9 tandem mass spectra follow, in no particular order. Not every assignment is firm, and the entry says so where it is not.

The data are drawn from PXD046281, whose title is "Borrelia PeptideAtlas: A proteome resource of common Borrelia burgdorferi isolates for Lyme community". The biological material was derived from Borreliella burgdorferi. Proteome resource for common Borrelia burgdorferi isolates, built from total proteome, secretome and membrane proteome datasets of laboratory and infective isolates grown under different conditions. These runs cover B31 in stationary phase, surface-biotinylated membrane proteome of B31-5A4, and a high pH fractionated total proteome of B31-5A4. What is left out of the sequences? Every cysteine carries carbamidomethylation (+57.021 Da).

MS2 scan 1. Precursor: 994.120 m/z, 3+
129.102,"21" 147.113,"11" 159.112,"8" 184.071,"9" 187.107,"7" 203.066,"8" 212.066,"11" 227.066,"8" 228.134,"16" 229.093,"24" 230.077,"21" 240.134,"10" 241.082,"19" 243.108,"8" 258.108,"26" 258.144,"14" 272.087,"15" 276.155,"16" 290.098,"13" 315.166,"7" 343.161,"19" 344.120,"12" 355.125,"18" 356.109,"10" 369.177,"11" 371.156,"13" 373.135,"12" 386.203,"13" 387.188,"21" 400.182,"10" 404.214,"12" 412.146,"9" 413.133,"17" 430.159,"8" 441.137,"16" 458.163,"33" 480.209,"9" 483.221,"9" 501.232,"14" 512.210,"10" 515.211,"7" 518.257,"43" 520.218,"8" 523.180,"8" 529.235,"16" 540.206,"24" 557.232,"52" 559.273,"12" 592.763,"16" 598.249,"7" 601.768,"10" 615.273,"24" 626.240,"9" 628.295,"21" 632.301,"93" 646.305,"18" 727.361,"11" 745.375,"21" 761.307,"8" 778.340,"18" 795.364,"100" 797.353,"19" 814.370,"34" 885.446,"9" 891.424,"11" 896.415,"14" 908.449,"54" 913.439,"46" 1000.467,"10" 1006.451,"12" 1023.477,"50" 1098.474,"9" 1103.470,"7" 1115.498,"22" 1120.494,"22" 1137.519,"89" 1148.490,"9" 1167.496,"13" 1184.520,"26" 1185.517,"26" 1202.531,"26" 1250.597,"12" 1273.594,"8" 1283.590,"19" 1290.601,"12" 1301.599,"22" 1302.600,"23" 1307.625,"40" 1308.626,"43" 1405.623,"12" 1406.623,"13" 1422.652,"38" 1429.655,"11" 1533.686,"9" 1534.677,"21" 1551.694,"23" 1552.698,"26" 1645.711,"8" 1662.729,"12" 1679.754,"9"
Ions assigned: 795.364 [y6], 632.301 [y5], 1137.519 [y9], 908.449 [y7], 557.232 [b5], 1023.477 [y8], 913.439 [b8], 518.257 [y4], 1308.626 [y11 isotope], 1307.625 [y11], 1422.652 [y12], 814.370 [b7], 458.163 [b4], 1185.517 [b11-18 isotope], 1202.531 [b11], 1184.520 [b11-18], 1552.698 [y13 isotope], 258.108 [int. QE], 540.206 [b5-17], 229.093 [b2], 615.273 [y5-17], 1302.600 [b12 isotope], 1551.694 [y13], 1301.599 [b12], 1115.498 [b10], 1120.494 [y9-17], 129.102 [y1-18], 1534.677 [y13-17], 230.077 [int. NN(+0.98)], 387.188 [y3-17], 1283.590 [b12-18], 343.161 [int. LND], 778.340 [y6-17], 355.125 [int. QED-18], 276.155 [y2], 441.137 [b4-17], 228.134 [int. VQ], 529.235 [a5], 592.763 [b11-18(2+)], 272.087 [int. SDS-18], 258.144 [y2-18], 501.232 [y4-17], 896.415 [b8-17], 290.098 [int. SDS], 386.203 [y3-18], 1406.623 [y12-17 isotope], 404.214 [y3], 1250.597 [y10], 1290.601 [y11-17], 1662.729 [y14-17], 373.135 [int. QED], 344.120 [b3], 1006.451 [y8-17], 1405.623 [y12-17], 1429.655 [b13], 147.113 [y1], 212.066 [b2-17], 891.424 [y7-17], 1000.467 [b9], 400.182 [int. DGLN], 601.768 [b11(2+)], 1098.474 [b10-17], 1533.686 [y13-18], 1679.754 [y14], 885.446 [a8], 203.066 [int. SD], 159.112 [int. VS-28], 430.159 [int. QEDG], 1273.594 [a12], 243.108 [int. NQ], 520.218 [int. YNNQ], 315.166 [int. SVQ], 187.107 [int. VS]
Sequence: NNN(+0.98)NVKEVSDSVQEDGLNDLYNNQEK (60%) or NN(+0.98)NNVKEVSDSVQEDGLNDLYNNQEK (30%)

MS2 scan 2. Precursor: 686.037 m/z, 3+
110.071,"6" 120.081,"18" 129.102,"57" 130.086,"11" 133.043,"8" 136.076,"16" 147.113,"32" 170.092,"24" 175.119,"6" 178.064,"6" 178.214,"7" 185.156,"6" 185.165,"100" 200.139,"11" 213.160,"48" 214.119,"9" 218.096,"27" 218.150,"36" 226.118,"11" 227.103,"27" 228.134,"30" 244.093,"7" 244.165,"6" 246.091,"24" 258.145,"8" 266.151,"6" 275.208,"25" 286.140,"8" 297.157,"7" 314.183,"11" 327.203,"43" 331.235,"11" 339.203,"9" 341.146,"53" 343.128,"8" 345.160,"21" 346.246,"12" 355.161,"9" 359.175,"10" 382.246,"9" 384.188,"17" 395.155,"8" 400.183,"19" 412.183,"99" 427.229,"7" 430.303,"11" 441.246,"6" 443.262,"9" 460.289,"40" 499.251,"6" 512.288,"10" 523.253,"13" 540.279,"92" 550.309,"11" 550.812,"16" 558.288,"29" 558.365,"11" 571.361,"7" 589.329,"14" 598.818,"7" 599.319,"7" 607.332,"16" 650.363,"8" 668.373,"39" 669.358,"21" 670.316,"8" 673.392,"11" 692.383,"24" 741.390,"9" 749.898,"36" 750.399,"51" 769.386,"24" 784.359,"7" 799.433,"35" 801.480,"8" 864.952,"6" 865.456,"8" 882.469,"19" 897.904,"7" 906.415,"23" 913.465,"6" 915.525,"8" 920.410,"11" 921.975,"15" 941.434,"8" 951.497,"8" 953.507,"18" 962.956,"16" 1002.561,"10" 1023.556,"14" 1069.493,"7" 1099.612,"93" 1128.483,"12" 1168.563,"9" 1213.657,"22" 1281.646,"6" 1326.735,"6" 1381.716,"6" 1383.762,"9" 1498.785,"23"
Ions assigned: 185.165 [a2], 1099.612 [y10], 129.102 [y1-18], 750.399 [y14(2+) isotope], 213.160 [b2], 327.203 [b3], 218.150 [y2], 749.898 [y14(2+)], 799.433 [y15(2+)], 147.113 [y1], 692.383 [y13(2+)], 1498.785 [y14], 1213.657 [y11], 345.160 [int. NMV], 400.183 [int. N(+0.98)GLN], 607.332 [y11(2+)], 550.812 [y10(2+) isotope], 921.975 [y17(2+)], 331.235 [y3], 558.365 [y5], 550.309 [y10(2+)], 673.392 [y6], 200.139 [y2-18], 130.086 [y1-17], 430.303 [y4], 359.175 [int. LNM], 1002.561 [y9], 741.390 [y14-17(2+)], 1383.762 [y13], 286.140 [int. N(+0.98)GL], 670.316 [int. PSNKDQ], 915.525 [y8], 865.456 [y16(2+) isotope], 801.480 [y7], 599.319 [y11-17(2+) isotope], 427.229 [int. PSNK], 598.818 [y11-17(2+)], 913.465 [y17-17(2+)], 1326.735 [y12], 864.952 [y16(2+)]
Sequence: VLNMVN(+0.98)GLNPSNKDQVLAK picked at isotope +1 (99%)
Formula: C88H151N25O29S | Theoretical neutral mass: 2054.0830 Da | Cleavages seen: 17 of 18

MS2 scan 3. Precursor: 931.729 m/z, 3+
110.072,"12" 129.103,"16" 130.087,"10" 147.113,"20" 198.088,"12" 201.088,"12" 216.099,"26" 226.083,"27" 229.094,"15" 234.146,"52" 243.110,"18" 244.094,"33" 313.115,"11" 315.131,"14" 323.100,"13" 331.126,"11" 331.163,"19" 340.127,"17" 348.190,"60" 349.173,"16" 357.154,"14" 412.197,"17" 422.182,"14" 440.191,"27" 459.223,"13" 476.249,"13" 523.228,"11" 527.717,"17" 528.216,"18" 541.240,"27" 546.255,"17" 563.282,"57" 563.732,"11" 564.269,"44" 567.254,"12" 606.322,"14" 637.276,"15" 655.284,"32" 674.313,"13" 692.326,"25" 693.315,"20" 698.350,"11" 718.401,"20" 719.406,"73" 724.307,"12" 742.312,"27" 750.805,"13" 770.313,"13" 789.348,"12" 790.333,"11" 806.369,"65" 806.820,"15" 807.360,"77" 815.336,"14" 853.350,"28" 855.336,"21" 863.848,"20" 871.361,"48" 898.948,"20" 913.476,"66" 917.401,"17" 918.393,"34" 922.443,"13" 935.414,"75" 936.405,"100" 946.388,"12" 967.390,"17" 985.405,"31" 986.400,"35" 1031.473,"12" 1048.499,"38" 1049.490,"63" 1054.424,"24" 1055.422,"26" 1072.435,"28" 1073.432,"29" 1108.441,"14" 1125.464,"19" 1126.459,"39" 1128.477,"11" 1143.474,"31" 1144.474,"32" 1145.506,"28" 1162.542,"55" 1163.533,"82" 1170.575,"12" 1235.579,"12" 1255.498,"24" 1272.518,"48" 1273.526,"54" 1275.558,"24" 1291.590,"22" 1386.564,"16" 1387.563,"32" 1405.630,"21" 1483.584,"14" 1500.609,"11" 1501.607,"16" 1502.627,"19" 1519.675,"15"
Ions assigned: no ion series assigned
Sequence: no confident match

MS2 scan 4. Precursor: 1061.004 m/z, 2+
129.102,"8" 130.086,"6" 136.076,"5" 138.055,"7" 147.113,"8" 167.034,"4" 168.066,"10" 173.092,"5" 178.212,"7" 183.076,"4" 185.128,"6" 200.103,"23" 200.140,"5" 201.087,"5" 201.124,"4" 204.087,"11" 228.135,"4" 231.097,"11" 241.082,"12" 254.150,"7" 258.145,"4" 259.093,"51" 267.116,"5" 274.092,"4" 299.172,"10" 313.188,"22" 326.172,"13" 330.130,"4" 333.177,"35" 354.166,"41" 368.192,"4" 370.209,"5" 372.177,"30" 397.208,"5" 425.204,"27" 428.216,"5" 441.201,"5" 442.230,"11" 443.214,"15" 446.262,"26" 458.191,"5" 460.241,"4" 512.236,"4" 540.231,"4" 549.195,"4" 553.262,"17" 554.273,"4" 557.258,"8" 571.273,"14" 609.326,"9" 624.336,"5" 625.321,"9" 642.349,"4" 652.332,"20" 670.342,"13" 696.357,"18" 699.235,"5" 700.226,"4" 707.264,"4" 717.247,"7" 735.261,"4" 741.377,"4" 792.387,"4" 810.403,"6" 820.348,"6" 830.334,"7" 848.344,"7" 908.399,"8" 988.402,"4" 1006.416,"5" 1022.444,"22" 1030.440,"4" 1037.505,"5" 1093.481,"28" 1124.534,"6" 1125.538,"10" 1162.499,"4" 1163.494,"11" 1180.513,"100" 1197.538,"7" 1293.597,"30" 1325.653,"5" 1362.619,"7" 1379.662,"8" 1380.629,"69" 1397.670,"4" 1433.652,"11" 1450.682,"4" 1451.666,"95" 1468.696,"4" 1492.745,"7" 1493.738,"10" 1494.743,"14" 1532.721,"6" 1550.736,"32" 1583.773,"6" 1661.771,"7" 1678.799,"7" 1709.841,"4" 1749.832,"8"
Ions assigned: 1180.513 [y11-17], 1451.666 [y14-17], 1380.629 [y13-17], 354.166 [b3], 333.177 [y3], 1550.736 [y15-17], 1293.597 [y12-17], 1093.481 [y10-17], 425.204 [b4], 446.262 [y4], 200.103 [int. AQ], 313.188 [int. IAQ], 1022.444 [y9-17], 652.332 [b6], 696.357 [y6], 553.262 [b5], 326.172 [a3], 241.082 [b2], 442.230 [int. EIAQ], 299.172 [int. AQV], 609.326 [y5], 147.113 [y1], 1749.832 [y17-17], 129.102 [y1-18], 908.399 [y8-17], 1197.538 [y11], 1678.799 [y16-17], 130.086 [y1-17], 810.403 [b8], 185.128 [int. IA], 397.208 [a4], 200.140 [int. QV-28], 624.336 [a6], 370.209 [int. AQVA], 136.076 [Y immonium], 554.273 [b5 isotope], 1468.696 [y14], 792.387 [b8-18], 228.135 [int. QV], 258.145 [y2-18], 201.124 [int. SI], 1450.682 [y14-18]
Sequence: (-18.01)-EEIAQVASISANNDSYIGEK picked at isotope +1 (90%)
Formula: C90H142N24O35 | Theoretical neutral mass: 2119.0069 Da | Cleavages seen: 12 of 19

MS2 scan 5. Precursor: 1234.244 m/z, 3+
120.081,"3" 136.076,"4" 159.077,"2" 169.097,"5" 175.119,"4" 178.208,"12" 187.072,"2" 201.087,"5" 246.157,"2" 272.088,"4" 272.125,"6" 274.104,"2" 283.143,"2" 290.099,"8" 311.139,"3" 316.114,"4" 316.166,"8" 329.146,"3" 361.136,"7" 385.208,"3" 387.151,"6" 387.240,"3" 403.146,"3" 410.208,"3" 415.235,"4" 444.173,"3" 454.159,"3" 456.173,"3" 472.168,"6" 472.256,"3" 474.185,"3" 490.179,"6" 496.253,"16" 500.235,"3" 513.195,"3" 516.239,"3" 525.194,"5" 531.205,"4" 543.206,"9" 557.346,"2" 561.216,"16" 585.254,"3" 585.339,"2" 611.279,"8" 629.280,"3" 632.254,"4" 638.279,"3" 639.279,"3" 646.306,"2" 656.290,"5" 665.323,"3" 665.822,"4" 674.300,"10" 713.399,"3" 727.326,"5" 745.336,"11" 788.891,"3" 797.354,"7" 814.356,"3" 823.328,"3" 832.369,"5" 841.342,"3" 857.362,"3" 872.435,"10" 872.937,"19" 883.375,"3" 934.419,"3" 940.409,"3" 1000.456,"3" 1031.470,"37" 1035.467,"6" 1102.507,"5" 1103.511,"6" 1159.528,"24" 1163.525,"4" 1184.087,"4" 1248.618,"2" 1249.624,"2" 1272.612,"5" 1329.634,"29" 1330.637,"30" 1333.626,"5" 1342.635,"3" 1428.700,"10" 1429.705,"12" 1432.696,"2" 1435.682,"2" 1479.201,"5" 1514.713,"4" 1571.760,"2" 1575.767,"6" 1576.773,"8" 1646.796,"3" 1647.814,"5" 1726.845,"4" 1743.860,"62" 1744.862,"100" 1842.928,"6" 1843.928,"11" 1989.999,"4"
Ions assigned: 1744.862 [y16 isotope], 1743.860 [y16], 1031.470 [y8], 1330.637 [y12 isotope], 1329.634 [y12], 1159.528 [y10], 872.937 [y16(2+) isotope], 496.253 [y4], 561.216 [b6], 1429.705 [y13 isotope], 745.336 [b8], 1843.928 [y17 isotope], 1428.700 [y13], 674.300 [b7], 872.435 [y16(2+)], 543.206 [b6-18], 316.166 [int. PAF], 290.099 [b3], 611.279 [y5], 1576.773 [y14 isotope], 797.354 [y6], 361.136 [b4], 387.151 [int. DAEA], 272.125 [int. AEA], 472.168 [b5-18], 1103.511 [y9 isotope], 490.179 [b5], 1842.928 [y17], 1575.767 [y14], 727.326 [b8-18], 1272.612 [y11], 1102.507 [y9], 169.097 [int. PA], 201.087 [int. AE], 656.290 [b7-18], 1333.626 [y25-17(2+)], 832.369 [b9], 1647.814 [y15 isotope], 1989.999 [y18], 175.119 [y1], 316.114 [int. DAE], 415.235 [int. FVPA], 665.822 [y12(2+) isotope], 1726.845 [y16-17], 136.076 [Y immonium], 272.088 [b3-18], 311.139 [int. YF], 120.081 [F immonium], 814.356 [b9-18], 516.239 [y8(2+)], 472.256 [int. PAFVG], 934.419 [y7], 1000.456 [b11-18], 403.146 [int. SDAE], 410.208 [int. VYF], 1646.796 [y15], 385.208 [int. AEAL], 665.323 [y12(2+)], 329.146 [int. N(+0.98)GGV], 187.072 [int. DA], 646.306 [a7], 585.339 [int. PAFVGL], 283.143 [int. YF-28], 159.077 [int. AS], 246.157 [y2], 274.104 [int. SDA]
Sequence: SSDAEALASSVSDN(+0.98)GGVYFVPAFVGLGAPHWDSYAR (98%)
Formula: C166H238N42O55 | Theoretical neutral mass: 3699.7118 Da | Cleavages seen: 24 of 35

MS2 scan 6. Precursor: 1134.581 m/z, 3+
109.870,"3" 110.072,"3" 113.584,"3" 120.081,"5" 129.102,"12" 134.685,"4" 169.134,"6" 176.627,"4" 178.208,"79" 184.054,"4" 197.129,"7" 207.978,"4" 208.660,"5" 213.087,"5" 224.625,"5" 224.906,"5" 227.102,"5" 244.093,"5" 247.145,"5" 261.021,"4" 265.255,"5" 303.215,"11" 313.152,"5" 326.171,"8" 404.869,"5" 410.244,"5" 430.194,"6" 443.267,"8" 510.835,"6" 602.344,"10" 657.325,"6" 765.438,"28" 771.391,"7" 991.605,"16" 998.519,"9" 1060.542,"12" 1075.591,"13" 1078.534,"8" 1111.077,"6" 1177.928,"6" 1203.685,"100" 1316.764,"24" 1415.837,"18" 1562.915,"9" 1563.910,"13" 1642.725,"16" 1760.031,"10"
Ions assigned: no ion series assigned
Sequence: unidentified

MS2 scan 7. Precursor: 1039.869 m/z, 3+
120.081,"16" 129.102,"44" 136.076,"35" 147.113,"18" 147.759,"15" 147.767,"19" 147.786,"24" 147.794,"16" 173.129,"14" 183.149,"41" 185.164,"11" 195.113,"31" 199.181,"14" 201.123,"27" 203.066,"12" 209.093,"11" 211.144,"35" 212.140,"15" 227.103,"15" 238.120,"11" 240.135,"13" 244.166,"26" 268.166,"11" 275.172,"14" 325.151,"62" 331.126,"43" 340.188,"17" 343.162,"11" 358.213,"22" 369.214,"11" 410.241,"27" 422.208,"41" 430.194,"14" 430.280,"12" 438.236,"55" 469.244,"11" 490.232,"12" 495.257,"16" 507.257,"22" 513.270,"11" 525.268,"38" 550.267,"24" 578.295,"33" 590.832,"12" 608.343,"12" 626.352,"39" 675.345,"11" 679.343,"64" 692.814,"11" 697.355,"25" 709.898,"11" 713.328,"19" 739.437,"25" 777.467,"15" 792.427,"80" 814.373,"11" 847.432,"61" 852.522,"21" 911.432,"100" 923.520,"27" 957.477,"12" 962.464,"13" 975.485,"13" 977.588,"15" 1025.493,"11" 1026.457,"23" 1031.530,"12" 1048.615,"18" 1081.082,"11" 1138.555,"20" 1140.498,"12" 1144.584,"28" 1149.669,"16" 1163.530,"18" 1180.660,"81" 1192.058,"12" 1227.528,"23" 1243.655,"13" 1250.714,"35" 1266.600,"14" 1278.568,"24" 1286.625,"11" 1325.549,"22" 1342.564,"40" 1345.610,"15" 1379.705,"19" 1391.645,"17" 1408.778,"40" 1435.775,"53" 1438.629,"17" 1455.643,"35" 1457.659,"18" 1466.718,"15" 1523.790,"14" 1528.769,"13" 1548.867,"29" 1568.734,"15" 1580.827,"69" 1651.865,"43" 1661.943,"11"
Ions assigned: 911.432 [y7], 1180.660 [b11], 792.427 [b8-18], 679.343 [b7-18], 325.151 [b3], 847.432 [y7-64], 438.236 [b4], 1435.775 [b14], 129.102 [y1-18], 422.208 [y3], 1342.564 [y11], 525.268 [b5], 1455.643 [y12], 136.076 [Y immonium], 578.295 [b6-18], 1548.867 [b15], 410.241 [a4], 923.520 [b9], 201.123 [int. LS], 697.355 [b7], 550.267 [y4], 1278.568 [y11-64], 1026.457 [y8], 1227.528 [y10], 507.257 [b5-18], 358.213 [y3-64], 713.328 [y5], 147.113 [y1], 1163.530 [y10-64], 1438.629 [y12-17], 1391.645 [y12-64], 1568.734 [y13], 227.103 [int. EP], 275.172 [y2], 430.194 [int. IDSN], 173.129 [int. LS-28], 962.464 [y8-64], 490.232 [int. PTYQ], 203.066 [int. DS], 590.832 [b11(2+)], 1140.498 [y9], 814.373 [y6], 1661.943 [b16], 209.093 [int. EP-18], 369.214 [int. PSAI]
Sequence: (-18.01)-EVNLSATLIKEPSAIIIDSNDPTYQM(+15.99)QK picked at isotope +1 (99%)
Formula: C136H222N34O47S | Theoretical neutral mass: 3115.5747 Da | Cleavages seen: 20 of 27

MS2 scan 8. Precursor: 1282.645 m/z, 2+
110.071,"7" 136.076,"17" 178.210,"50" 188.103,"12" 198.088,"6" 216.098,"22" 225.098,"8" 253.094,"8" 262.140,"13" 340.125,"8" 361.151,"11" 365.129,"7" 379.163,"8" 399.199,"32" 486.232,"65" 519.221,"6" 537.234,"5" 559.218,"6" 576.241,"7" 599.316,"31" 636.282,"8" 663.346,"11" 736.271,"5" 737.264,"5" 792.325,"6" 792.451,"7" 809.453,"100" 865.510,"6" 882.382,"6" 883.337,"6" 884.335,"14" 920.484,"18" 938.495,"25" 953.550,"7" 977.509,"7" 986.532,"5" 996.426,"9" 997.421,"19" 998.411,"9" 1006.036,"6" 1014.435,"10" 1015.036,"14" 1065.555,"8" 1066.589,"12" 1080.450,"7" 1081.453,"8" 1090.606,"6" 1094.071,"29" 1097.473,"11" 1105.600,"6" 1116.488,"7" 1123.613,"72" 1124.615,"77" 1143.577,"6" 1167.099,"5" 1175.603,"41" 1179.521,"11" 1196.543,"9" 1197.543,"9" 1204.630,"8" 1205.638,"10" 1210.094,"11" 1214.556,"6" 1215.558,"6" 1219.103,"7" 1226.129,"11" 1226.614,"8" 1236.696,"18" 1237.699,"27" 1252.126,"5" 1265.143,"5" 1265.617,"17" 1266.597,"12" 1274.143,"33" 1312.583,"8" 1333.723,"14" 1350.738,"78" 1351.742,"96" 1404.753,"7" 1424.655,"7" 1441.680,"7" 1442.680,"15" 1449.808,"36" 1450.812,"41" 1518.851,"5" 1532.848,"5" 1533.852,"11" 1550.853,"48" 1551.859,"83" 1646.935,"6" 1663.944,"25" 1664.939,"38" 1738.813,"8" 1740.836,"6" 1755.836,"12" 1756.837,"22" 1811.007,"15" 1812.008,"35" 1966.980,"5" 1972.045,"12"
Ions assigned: 809.453 [y7], 1351.742 [y12 isotope], 1551.859 [y14 isotope], 1350.738 [y12], 1124.615 [y10 isotope], 1123.613 [y10], 486.232 [y4], 1550.853 [y14], 1450.812 [y13 isotope], 1664.939 [y15 isotope], 1449.808 [y13], 1274.143 [p-17(2+)], 399.199 [y3], 599.316 [y5], 1237.699 [y11 isotope], 1663.944 [y15], 938.495 [y8], 1756.837 [b16 isotope], 216.098 [b2], 1236.696 [y11], 920.484 [y8-18], 136.076 [Y immonium], 1811.007 [y16], 1333.723 [y12-17], 262.140 [y2], 1066.589 [y9], 1755.836 [b16], 188.103 [a2], 361.151 [b3-18], 1097.473 [b10-18], 663.346 [int. PIISHD], 1014.435 [b9], 1197.543 [b11-18 isotope], 1196.543 [b11-18], 996.426 [b9-18], 379.163 [b3], 225.098 [int. SH], 1738.813 [b16-17], 340.125 [int. SHD], 253.094 [int. HD], 365.129 [int. GCF], 1424.655 [b13-17], 1441.680 [b13], 110.071 [H immonium], 977.509 [y17-17(2+)], 576.241 [b6-18], 1215.558 [b11 isotope], 1214.556 [b11], 198.088 [b2-18], 519.221 [b5-18], 1105.600 [y10-18], 883.337 [b8-18], 1532.848 [y14-18], 737.264 [b7-17], 537.234 [b5], 736.271 [b7-18]
Sequence: NTYGTGCFLTVNIGKEPIISHDK (99%)
Formula: C113H178N30O36S | Theoretical neutral mass: 2563.2741 Da | Cleavages seen: 17 of 22

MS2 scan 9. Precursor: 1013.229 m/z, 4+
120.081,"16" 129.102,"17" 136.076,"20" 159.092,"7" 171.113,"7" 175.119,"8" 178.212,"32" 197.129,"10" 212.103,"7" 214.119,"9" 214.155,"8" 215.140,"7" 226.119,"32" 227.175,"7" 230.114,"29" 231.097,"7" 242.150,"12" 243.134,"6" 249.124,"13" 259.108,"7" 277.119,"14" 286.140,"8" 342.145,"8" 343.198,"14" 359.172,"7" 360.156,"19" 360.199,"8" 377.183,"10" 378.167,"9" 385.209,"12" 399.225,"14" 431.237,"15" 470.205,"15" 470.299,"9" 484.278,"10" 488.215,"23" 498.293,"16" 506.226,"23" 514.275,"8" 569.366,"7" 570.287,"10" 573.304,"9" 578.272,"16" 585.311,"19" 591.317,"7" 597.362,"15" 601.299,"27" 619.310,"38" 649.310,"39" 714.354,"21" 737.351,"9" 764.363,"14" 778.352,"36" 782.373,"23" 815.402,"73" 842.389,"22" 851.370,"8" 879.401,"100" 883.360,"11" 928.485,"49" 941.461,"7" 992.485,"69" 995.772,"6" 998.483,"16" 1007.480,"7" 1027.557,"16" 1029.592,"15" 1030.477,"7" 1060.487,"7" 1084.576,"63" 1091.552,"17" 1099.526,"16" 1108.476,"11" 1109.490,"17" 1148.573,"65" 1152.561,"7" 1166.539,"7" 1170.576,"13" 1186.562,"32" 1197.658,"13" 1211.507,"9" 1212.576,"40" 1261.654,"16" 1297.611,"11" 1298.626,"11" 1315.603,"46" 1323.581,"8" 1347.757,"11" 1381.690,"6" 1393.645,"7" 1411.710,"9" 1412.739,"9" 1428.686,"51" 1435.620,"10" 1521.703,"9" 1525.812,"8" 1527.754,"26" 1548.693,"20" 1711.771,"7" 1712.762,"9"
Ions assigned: 815.402 [y8-64], 992.485 [y9], 1148.573 [y11], 1084.576 [y11-64], 928.485 [y9-64], 649.310 [y6], 619.310 [b5], 778.352 [y7], 601.299 [b5-18], 488.215 [b4-18], 782.373 [b6], 506.226 [b4], 714.354 [y7-64], 136.076 [Y immonium], 360.156 [b3-18], 585.311 [y6-64], 1091.552 [y10], 578.272 [y5], 1261.654 [y12], 120.081 [F immonium], 1027.557 [y10-64], 431.237 [y4], 277.119 [b2], 343.198 [int. TQI], 764.363 [b6-18], 1197.658 [y12-64], 249.124 [a2], 377.183 [int. FTQ], 1412.739 [y14-64], 378.167 [b3], 360.199 [y3], 514.275 [y5-64], 175.119 [y1], 591.317 [a5], 359.172 [int. FTQ-18], 259.108 [b2-18], 1393.645 [b11], 159.092 [W immonium], 1007.480 [b8]
Sequence: EFTQIYPQPSW(+15.99)VEHDPTEIW(+15.99)GSQLGVITEAM(+15.99)ANAR picked at isotope +1 (90%) or EFTQIYPQPSW(+15.99)VEHDPTEIW(+15.99)GSQ(+0.98)LGVITEAM(+15.99)ANAR (10%)
Formula: C180H266N46O59S | Theoretical neutral mass: 4047.8949 Da | Cleavages seen: 17 of 34